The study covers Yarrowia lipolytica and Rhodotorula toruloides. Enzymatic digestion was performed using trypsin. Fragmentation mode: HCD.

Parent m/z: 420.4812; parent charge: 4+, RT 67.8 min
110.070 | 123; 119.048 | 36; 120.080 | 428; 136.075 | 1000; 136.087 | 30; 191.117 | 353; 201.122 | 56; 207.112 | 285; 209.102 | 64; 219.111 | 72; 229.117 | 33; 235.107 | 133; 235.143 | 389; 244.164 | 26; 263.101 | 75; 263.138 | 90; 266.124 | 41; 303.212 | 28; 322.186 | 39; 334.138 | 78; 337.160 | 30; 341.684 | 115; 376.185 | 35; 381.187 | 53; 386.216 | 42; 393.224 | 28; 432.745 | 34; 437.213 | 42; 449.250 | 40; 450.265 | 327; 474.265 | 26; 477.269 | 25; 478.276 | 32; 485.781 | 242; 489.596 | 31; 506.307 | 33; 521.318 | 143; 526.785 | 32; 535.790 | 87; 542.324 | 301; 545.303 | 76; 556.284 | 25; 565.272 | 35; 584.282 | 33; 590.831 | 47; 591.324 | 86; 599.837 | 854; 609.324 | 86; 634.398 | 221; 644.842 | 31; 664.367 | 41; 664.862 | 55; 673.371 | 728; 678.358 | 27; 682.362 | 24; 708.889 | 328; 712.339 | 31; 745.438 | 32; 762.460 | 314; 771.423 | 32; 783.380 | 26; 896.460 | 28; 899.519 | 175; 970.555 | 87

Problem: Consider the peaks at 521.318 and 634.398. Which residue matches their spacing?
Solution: Gap 113.080: leucine or isoleucine (L/I), residue mass 113.084.

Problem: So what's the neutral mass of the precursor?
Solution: Taking the proton mass 1.00728 off the m/z and then multiplying by 4 gives 1677.896 Da.

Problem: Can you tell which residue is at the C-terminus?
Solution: Lysine [K].

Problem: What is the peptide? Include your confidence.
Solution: VYAFDLAHQLAFRK
Match confidence: 99%

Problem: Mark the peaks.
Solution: 110.070 -> imm(H), 120.080 -> imm(F), 136.075 -> imm(Y), 191.117 -> int(AF-CO), 201.122 -> int(DL-CO), 207.112 -> int(YA-CO), 209.102 -> int(AH), 219.111 -> int(AF), 229.117 -> int(DL), 235.107 -> int(YA), 235.143 -> a2, 263.101 -> int(FD), 263.138 -> b2, 266.124 -> int(HQ), 303.212 -> y2, 322.186 -> int(LAH), 334.138 -> int(AFD), 337.160 -> int(AHQ), 376.185 -> int(FDL), 437.213 -> int(DLAH), 449.250 -> y11³⁺, 450.265 -> y7²⁺, 477.269 -> y8-NH3²⁺, 485.781 -> y8²⁺, 521.318 -> y4, 542.324 -> y9²⁺, 590.831 -> y10-H2O²⁺, 591.324 -> y10-NH3²⁺, 599.837 -> y10²⁺, 634.398 -> y5, 664.367 -> y11-H2O²⁺, 664.862 -> y11-NH3²⁺, 673.371 -> y11²⁺, 708.889 -> y12²⁺, 745.438 -> y6-NH3, 762.460 -> y6, 899.519 -> y7, 970.555 -> y8

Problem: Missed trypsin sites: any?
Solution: The enzyme failed to cut after R13, giving a count of 1.

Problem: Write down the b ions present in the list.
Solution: b2.